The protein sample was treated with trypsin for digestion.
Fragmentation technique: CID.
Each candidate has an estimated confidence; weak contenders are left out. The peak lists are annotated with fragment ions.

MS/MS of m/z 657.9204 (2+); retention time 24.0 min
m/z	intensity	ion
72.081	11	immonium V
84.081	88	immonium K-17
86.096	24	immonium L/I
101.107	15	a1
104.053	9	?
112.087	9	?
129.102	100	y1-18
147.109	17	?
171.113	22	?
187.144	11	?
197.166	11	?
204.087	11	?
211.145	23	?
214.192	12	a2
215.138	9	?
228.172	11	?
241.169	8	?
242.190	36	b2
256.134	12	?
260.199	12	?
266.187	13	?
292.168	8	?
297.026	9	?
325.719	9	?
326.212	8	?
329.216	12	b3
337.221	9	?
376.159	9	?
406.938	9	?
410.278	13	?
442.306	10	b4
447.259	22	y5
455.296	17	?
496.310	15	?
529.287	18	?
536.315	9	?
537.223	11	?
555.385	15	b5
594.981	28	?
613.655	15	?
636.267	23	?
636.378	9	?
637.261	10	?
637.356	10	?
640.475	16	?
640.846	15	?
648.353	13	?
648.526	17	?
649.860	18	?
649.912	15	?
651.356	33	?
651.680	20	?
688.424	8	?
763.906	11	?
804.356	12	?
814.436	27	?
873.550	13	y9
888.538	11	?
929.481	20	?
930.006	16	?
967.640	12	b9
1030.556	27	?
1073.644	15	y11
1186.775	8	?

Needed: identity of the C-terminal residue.
Lysine (K).

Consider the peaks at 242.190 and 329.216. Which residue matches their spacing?
The two peaks differ by 87.026; this matches serine (S), residue mass 87.032.

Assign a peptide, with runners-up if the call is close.
KLSIIISLVGGSK 0.99

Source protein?
ATP binding cassette subfamily A member 14 (ABCA14, F6UX18), residues 626 to 638.

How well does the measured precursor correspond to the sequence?
Error -1.5 ppm vs. calculated m/z 657.9214.

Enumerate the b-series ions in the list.
b2, b3, b4, b5 and b9.

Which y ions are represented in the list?
y5, y9 and y11.